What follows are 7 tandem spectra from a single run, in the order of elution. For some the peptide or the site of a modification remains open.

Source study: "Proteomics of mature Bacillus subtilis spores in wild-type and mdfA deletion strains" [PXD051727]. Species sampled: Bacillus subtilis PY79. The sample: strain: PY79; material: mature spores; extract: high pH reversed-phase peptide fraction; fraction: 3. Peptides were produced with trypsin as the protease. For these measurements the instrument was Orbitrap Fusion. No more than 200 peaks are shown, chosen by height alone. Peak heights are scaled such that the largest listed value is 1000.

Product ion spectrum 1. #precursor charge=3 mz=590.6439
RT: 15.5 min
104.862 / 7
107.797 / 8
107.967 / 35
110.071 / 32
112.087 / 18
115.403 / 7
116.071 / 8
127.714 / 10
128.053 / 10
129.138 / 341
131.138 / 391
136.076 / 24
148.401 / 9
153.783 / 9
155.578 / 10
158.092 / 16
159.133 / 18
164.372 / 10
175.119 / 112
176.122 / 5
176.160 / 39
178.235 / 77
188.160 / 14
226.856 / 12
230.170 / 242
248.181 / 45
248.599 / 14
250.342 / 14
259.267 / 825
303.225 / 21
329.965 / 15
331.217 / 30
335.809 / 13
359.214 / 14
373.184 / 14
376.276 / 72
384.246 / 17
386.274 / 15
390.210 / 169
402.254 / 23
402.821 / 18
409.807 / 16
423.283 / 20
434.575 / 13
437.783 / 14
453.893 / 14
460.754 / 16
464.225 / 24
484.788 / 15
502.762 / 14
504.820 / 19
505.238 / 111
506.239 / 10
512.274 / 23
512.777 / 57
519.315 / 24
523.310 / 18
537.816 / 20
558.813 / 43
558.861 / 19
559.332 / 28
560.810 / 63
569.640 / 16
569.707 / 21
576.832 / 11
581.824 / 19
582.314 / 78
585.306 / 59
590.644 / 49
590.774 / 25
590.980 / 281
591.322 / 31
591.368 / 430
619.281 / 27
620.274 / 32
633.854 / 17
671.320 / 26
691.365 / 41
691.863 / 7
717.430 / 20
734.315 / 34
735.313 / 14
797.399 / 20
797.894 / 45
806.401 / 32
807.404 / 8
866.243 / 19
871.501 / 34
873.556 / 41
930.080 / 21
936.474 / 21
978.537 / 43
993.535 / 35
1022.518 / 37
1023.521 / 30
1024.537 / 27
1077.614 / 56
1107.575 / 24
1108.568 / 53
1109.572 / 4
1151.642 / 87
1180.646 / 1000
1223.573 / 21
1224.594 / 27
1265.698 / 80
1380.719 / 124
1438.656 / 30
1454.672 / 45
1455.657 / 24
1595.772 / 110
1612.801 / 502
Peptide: (+229.16)-TANK(+229.16)YN(+0.98)NDTNR (prob. 0.85) or (+229.16)-TANK(+229.16)YNN(+0.98)DTNR (prob. 0.10)
Explained intensity: 28%
Backbone bonds with an ion: 8 of 10
Annotation (top candidate):
131.138,tag reporter
129.138,tag reporter
230.170,whole tag
390.210,y3
1380.719,b8
175.119,y1
505.238,y4
1151.642,b6
1265.698,b7
590.644,prec+++
873.556,b4
734.315,y6
331.217,b1
619.281,y5
136.076,Imm-Y
402.254,b2
303.225,a1
112.087,Imm-R-NH3
384.246,b2-H2O
158.092,y1-NH3
373.184,y3-NH3
735.313,y6 iso1
506.239,y4 iso1
176.122,y1 iso1

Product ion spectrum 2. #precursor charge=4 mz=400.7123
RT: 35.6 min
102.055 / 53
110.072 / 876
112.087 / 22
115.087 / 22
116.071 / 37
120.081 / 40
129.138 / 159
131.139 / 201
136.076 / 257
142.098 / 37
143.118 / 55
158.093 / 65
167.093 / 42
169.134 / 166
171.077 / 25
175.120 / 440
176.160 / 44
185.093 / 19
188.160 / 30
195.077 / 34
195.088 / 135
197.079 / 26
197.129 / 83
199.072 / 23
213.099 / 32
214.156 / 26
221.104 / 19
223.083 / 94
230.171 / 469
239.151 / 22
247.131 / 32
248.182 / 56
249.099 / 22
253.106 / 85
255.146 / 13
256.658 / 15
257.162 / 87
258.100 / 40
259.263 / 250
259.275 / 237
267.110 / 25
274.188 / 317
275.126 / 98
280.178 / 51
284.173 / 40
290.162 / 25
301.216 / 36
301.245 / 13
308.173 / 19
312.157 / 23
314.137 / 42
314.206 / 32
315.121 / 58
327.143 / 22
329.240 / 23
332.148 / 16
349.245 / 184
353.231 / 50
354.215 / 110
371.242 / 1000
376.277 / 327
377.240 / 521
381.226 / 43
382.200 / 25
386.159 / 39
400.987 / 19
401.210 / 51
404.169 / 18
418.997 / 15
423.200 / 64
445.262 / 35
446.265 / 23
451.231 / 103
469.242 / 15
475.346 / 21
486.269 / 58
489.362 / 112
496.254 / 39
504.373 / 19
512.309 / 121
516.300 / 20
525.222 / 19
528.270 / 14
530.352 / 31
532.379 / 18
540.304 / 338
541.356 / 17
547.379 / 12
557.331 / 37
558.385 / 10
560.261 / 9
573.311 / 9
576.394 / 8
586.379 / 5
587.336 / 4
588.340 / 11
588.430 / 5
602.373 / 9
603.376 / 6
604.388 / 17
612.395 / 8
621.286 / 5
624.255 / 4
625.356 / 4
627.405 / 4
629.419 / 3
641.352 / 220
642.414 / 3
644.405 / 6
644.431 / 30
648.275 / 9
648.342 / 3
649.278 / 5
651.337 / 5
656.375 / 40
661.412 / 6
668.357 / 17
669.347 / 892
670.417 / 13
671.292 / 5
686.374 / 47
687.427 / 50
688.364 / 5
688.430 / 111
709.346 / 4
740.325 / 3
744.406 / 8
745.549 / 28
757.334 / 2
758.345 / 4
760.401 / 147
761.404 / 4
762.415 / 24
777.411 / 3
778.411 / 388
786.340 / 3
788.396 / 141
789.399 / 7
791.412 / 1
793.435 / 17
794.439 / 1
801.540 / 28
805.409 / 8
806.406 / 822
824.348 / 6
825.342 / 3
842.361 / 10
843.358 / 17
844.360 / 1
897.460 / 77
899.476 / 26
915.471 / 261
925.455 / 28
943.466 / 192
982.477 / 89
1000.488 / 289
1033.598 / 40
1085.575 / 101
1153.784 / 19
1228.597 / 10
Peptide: (+229.16)-FYEHHGIDPVR as its M+1 isotope (prob. 0.99)
Explained intensity: 73%
Backbone bonds with an ion: 10 of 10
Annotation:
371.242,y3
669.347,b3
110.072,Imm-H
806.406,b4
377.240,b1
230.171,whole tag
175.120,y1
778.411,a4
540.304,b2
274.188,y2
1000.488,b6
915.471,a5
136.076,Imm-Y
641.352,a3
131.139,tag reporter
943.466,b5
349.245,a1
169.134,int PV-CO
129.138,tag reporter
788.396,b4-H2O
195.088,int HG
512.309,a2
354.215,y3-NH3
275.126,int HH
982.477,b6-H2O
257.162,y2-NH3
197.129,int PV
158.093,y1-NH3
423.200,int HGID
486.269,y4
102.055,Imm-E
353.231,y3-H2O
167.093,int HG-CO
120.081,Imm-F
656.375,y6
386.159,int EHH-H2O
247.131,int HH-CO
925.455,b5-H2O
267.110,int EH
312.157,int DPV
112.087,Imm-R-NH3
249.099,int EH-H2O
308.173,int HGI
404.169,int EHH
793.435,y7
332.148,int HHG
469.242,y4-NH3
1228.597,b8
789.399,b4-H2O iso1
651.337,b3-H2O
794.439,y7 iso1

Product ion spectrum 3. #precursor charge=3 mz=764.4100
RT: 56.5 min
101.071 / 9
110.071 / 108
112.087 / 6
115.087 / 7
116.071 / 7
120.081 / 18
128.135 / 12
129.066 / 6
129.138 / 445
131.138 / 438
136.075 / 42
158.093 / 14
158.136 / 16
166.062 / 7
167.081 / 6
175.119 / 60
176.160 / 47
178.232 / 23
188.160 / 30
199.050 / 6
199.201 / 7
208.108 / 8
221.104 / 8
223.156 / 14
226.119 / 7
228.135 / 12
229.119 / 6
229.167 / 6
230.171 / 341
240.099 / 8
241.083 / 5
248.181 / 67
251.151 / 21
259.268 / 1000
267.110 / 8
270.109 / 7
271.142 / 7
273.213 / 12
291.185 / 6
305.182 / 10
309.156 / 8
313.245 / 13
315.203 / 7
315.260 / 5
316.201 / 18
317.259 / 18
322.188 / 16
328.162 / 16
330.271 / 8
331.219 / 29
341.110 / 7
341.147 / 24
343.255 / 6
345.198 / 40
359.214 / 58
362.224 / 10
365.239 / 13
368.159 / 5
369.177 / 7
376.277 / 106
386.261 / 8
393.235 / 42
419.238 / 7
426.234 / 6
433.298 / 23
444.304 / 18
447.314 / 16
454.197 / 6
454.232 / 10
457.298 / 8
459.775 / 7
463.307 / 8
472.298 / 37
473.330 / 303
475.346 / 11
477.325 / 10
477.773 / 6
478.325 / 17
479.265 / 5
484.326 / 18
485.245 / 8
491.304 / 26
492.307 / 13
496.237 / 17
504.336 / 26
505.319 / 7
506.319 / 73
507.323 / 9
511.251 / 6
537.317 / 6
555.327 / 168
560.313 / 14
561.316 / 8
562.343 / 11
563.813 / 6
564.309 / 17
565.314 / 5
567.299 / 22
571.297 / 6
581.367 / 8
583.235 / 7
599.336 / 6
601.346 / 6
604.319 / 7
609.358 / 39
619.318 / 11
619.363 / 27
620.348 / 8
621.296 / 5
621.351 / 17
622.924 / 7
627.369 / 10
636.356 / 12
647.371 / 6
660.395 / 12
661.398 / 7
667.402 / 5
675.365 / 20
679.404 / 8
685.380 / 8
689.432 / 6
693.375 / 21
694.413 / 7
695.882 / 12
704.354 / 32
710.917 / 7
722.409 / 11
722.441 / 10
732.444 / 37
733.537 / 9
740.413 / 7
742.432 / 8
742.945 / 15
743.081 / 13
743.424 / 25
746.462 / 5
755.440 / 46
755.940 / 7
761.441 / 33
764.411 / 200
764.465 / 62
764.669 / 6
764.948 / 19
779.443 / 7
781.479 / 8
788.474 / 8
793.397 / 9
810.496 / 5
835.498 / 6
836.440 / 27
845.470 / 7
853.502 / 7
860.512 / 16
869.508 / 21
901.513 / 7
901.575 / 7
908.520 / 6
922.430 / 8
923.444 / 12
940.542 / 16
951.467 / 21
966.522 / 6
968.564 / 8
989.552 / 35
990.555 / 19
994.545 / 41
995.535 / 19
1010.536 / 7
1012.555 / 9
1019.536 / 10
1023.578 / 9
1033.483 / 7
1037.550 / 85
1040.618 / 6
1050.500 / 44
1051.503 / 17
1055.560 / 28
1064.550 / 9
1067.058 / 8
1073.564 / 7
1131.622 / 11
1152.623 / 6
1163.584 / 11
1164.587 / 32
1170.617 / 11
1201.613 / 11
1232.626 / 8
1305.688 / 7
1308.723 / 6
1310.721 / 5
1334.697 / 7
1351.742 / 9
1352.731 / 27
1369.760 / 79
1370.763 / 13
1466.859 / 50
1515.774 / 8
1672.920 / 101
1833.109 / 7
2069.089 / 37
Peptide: (+229.16)-EIHLN(+0.98)AEYK(+229.16)DPSLM(+15.99)R (prob. 0.50)
Annotation:
129.138,tag reporter
131.138,tag reporter
230.171,whole tag
764.411,prec+++
555.327,y5-CH4SO
110.071,Imm-H
1037.550,b7
175.119,y1
359.214,b1
136.075,Imm-Y
609.358,b3
472.298,b2
331.219,a1
444.304,a2
158.093,y1-NH3
743.081,prec-CH4SO+++
128.135,tag reporter
722.441,b4
305.182,b3++
1019.536,b7-H2O
581.367,a3
419.238,b5++
779.443,b9++
112.087,Imm-R-NH3

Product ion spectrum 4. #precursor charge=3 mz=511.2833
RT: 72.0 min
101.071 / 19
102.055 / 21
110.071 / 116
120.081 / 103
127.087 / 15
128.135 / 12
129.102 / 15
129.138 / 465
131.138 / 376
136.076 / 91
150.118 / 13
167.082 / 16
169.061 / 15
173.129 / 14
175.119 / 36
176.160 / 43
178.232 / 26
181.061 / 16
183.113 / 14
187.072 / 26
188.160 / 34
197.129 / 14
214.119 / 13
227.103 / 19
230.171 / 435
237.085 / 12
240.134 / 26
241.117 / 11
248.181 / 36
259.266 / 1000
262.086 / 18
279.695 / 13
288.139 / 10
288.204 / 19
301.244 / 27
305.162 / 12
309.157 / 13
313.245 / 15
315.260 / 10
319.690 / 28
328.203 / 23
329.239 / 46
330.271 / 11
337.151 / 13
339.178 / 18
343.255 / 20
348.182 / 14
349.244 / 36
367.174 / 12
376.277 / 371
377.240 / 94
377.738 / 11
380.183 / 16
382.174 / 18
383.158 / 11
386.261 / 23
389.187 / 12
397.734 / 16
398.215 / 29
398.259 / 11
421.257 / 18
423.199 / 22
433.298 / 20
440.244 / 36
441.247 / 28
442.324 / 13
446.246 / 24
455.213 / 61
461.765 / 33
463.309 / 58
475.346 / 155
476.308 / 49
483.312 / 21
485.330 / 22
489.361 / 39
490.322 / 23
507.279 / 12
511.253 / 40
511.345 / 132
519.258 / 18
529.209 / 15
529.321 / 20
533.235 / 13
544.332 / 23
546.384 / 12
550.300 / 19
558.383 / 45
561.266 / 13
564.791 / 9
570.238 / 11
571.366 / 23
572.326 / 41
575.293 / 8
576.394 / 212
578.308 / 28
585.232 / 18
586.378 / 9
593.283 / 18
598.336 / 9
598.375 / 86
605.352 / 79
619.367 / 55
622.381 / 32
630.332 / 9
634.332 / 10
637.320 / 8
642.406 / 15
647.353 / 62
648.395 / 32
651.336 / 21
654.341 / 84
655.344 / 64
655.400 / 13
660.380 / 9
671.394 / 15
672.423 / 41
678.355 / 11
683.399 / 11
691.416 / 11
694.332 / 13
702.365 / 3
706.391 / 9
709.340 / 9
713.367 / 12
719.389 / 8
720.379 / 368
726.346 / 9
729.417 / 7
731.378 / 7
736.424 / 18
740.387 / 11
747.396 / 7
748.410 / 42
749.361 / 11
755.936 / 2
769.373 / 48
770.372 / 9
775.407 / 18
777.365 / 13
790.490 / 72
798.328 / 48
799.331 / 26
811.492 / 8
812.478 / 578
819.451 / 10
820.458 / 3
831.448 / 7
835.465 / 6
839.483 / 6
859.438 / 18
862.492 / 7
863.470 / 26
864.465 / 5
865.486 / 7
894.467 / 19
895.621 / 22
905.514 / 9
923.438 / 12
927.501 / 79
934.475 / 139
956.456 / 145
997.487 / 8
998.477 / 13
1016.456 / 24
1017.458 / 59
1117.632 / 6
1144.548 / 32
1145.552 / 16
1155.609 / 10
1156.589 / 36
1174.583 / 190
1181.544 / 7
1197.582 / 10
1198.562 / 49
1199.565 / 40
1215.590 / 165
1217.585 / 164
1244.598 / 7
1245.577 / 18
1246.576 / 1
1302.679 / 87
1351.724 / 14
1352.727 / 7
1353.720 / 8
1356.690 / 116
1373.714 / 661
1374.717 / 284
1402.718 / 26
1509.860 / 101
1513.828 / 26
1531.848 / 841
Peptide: (+229.16)-FVEDVDLSK(+229.16) + a sodium ion in place of a proton (+21.982 Da) (site open) (prob. 0.90)
Annotation:
1531.848,prec
812.478,y5
129.138,tag reporter
230.171,whole tag
131.138,tag reporter
376.277,y1
720.379,b4
576.394,y3
956.456,b6
120.081,Imm-F
377.240,b1
927.501,y6
605.352,b3
463.309,y2
476.308,b2
558.383,y3-H2O
349.244,a1
578.308,y8++
102.055,Imm-E
397.734,y5-H2O++
279.695,y3-H2O++
128.135,tag reporter
819.451,b5
1155.609,y8
820.458,b5 iso1
702.365,b4-H2O

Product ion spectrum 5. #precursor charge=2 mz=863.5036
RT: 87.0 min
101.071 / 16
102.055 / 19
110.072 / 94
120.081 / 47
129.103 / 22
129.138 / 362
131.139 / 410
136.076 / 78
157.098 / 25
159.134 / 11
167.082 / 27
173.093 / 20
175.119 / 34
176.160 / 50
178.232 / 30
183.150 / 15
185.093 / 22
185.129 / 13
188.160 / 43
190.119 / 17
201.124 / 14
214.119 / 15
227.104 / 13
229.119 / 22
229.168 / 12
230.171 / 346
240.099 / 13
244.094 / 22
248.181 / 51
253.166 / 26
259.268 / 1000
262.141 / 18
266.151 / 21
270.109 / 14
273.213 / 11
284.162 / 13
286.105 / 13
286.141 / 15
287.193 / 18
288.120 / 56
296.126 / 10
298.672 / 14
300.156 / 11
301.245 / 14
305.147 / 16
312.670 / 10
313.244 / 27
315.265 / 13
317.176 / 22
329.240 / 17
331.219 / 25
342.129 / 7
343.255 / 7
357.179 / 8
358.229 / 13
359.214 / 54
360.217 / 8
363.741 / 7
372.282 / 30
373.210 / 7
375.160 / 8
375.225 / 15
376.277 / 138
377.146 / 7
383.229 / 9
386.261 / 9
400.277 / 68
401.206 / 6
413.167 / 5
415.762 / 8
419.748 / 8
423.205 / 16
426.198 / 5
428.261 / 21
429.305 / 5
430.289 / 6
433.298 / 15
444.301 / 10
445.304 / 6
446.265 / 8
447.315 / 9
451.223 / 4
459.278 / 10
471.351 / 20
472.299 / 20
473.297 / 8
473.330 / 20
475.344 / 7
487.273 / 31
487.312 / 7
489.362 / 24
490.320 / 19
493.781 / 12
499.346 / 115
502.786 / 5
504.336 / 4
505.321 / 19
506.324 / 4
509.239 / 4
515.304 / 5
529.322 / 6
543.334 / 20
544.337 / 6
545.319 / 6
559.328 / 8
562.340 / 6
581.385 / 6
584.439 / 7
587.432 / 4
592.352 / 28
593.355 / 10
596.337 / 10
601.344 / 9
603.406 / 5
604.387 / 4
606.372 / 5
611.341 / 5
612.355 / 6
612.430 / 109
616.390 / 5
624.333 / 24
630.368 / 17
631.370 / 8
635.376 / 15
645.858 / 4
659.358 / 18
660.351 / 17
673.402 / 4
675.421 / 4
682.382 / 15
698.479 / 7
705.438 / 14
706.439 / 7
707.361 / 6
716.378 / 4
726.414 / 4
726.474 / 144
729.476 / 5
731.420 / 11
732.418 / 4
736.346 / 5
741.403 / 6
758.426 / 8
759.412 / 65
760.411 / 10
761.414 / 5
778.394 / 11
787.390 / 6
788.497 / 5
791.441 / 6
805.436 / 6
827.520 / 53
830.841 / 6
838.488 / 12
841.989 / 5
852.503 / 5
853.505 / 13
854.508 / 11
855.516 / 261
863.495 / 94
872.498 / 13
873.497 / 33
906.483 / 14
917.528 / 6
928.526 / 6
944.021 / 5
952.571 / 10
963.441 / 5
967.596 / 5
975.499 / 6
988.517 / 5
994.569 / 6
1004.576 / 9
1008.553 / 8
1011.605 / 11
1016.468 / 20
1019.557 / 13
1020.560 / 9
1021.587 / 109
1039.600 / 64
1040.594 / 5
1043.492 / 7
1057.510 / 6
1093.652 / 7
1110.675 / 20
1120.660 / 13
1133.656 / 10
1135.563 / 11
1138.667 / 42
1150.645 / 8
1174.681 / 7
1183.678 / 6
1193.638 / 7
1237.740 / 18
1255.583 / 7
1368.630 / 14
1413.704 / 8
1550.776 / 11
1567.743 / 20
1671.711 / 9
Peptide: (+229.16)-EIASELFISEK(+229.16) as its M+2 isotope (prob. 0.90)
Explained intensity: 30%
Backbone bonds with an ion: 10 of 10
Annotation:
131.139,tag reporter
129.138,tag reporter
230.171,whole tag
376.277,y1
759.412,b5
359.214,b1
120.081,Imm-F
873.497,b6 iso1
592.352,y3
331.219,a1
472.299,b2
543.334,b3
102.055,Imm-E
505.321,y2
630.368,b4
705.438,y4
872.498,b6
1019.557,b7
853.505,y5 iso1
731.420,a5
854.508,y5 iso2
760.411,b5 iso1
593.355,y3 iso1
444.301,a2
1020.560,b7 iso1
360.217,b1 iso1
631.370,b4 iso1
487.312,y2-H2O
706.439,y4 iso1
544.337,b3 iso1
612.355,b4-H2O
445.304,a2 iso1
741.403,b5-H2O
852.503,y5
761.414,b5 iso2
506.324,y2 iso1
732.418,a5 iso1

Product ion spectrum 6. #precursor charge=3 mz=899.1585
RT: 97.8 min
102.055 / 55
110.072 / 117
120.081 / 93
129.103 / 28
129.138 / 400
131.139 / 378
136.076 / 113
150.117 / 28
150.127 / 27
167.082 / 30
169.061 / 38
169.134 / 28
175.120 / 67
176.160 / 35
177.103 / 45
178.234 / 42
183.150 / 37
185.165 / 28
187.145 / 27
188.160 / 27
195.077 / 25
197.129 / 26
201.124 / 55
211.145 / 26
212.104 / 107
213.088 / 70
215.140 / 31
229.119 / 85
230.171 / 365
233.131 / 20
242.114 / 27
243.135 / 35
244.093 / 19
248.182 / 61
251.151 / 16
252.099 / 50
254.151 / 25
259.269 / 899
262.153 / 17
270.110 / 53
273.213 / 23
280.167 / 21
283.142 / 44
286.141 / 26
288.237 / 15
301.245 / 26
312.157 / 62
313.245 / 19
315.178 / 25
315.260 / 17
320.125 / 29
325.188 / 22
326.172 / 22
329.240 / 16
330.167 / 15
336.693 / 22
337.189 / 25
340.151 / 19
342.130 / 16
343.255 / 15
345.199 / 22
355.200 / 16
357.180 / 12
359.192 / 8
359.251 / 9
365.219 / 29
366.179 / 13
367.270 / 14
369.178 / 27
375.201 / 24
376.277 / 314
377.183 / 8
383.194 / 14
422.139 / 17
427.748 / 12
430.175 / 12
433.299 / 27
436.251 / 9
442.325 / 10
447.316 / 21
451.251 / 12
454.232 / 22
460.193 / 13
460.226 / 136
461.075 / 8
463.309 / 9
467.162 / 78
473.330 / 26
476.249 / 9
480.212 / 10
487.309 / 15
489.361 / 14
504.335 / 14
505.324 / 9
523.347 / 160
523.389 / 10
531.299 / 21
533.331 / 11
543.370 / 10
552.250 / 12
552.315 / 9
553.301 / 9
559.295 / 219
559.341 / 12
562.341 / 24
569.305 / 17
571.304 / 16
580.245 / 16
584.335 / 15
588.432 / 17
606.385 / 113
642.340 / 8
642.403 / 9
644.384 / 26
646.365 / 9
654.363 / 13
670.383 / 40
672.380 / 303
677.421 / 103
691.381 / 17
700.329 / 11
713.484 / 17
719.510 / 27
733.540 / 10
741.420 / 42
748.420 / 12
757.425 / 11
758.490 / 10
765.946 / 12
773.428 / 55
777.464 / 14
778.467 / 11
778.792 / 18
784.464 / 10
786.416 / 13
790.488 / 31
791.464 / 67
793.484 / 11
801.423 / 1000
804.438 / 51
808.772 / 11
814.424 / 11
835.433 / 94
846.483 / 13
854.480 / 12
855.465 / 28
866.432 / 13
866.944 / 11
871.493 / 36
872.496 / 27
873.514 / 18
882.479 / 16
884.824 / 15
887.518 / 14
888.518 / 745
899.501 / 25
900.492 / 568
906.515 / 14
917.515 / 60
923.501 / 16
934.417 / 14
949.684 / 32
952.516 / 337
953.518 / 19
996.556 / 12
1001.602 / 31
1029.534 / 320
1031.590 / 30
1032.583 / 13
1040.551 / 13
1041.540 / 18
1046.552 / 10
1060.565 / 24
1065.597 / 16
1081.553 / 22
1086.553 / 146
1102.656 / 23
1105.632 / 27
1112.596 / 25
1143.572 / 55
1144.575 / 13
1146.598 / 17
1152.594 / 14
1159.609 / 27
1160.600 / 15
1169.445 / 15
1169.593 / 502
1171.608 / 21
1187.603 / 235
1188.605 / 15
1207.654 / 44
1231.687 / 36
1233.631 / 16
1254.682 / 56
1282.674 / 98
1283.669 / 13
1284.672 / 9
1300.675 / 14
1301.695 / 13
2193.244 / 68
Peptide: (+229.16)-DDVIEVEGTIVETLPNAM(+15.99)FK(+229.16) as its M+1 isotope (prob. 0.90)
Explained intensity: 60%
Backbone bonds with an ion: 15 of 19
Annotation:
801.423,b5
888.518,y6-CH4SO
1169.593,b9-H2O
129.138,tag reporter
131.139,tag reporter
230.171,whole tag
952.516,y6
1029.534,b7
376.277,y1
672.380,b4
1187.603,b9
559.295,b3
523.347,y2
1086.553,b8
460.226,b2
606.385,y3-CH4SO
212.104,int PN
677.421,y4-CH4SO
1282.674,b10-H2O
120.081,Imm-F
229.119,int EV
791.464,y5-CH4SO
312.157,int VET-H2O
102.055,Imm-E
773.428,a5
201.124,int EV-CO
283.142,int PNA
741.420,y4
670.383,y3
183.150,int LP-CO
1231.687,y9-CH4SO
243.135,int IE
215.140,int TI
1001.602,y7-CH4SO
855.465,y5
187.145,int TI-CO
1159.609,a9
286.141,int VEG
644.384,a4
211.145,int LP
197.129,int TI-H2O
1102.656,y8-CH4SO
345.199,b1
325.188,int LPN
531.299,a3
953.518,y6 iso1
882.479,b6-H2O
1065.597,y7
1188.605,b9 iso1
330.167,int VET
654.363,b4-H2O
1283.669,b10-H2O iso1
430.175,int PNAM(+15.99)
359.251,y1-NH3
1284.672,b10-H2O iso2

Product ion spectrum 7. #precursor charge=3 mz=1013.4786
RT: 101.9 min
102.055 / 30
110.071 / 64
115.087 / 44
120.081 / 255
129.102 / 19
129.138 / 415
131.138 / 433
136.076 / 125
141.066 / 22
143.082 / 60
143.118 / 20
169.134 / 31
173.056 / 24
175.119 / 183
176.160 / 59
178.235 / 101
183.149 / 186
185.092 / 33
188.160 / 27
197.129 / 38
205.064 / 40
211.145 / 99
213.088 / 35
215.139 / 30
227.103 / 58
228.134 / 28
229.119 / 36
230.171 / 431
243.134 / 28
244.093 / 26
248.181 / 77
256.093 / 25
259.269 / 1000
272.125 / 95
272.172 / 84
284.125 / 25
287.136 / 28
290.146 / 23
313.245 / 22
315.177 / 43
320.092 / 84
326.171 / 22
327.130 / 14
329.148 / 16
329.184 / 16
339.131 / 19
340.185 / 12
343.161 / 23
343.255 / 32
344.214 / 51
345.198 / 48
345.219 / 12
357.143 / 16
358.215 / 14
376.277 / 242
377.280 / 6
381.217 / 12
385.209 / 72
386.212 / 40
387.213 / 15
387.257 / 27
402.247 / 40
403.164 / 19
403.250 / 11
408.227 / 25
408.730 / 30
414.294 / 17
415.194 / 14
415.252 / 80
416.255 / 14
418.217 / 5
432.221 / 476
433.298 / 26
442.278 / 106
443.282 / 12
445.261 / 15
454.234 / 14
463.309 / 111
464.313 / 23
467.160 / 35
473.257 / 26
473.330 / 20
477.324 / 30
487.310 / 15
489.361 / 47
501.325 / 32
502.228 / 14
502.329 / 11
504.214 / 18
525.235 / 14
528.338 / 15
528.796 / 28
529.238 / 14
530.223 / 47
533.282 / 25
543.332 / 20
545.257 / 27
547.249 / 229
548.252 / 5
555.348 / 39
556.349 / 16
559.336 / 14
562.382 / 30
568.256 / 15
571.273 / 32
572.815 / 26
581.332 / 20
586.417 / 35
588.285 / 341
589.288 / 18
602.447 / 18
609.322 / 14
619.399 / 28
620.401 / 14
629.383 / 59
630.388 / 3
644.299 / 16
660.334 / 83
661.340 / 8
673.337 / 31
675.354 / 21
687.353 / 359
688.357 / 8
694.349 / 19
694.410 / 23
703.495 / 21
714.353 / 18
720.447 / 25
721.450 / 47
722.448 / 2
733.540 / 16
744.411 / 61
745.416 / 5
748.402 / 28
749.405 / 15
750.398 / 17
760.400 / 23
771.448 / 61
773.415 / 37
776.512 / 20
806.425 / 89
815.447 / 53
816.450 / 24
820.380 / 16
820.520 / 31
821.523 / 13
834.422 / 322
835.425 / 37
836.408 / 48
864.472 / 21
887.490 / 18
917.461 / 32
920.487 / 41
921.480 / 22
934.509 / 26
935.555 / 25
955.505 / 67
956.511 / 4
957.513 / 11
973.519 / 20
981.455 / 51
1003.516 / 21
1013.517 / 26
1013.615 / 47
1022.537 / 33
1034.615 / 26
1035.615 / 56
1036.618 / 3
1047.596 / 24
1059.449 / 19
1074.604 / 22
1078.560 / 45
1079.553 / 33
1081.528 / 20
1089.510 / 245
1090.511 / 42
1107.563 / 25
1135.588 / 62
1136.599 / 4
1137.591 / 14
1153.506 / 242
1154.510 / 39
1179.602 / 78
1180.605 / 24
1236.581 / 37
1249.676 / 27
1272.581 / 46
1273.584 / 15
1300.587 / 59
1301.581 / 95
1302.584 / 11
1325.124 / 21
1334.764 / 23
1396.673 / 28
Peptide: (+229.16)-DQDVFM(+15.99)GDFPIMTDTGTFIIN(+0.98)GAER as its M+2 isotope (prob. 0.85)
Explained intensity: 47%
Backbone bonds with an ion: 16 of 24
Annotation:
432.221,y4
131.138,tag reporter
230.171,whole tag
129.138,tag reporter
687.353,b4
588.285,b3
834.422,b5
120.081,Imm-F
1089.510,b8-CH4SO
1153.506,b8
547.249,y5
175.119,y1
1301.581,b9 iso1
806.425,a5
320.092,int M(+15.99)GD
660.334,y6
1179.602,y11
1300.587,b9
981.455,b6
345.198,b1
530.223,y5-NH3
1272.581,a9
1078.560,y10
1090.511,b8-CH4SO iso1
920.487,y8
1154.510,b8 iso1
773.415,y7
835.425,b5 iso1
1236.581,b9-CH4SO
467.160,int FM(+15.99)GD
917.461,b6-CH4SO
102.055,Imm-E
287.136,y2-NH3
244.093,int N(+0.98)GA
473.257,b2
1180.605,y11 iso1
343.161,int QDV
1003.516,y9-H2O
589.288,b3 iso1
1273.584,a9 iso1
445.261,a2
415.194,y4-NH3
358.215,int FPI
529.238,y5-H2O
1302.584,b9 iso2
661.340,y6 iso1
688.357,b4 iso1
548.252,y5 iso1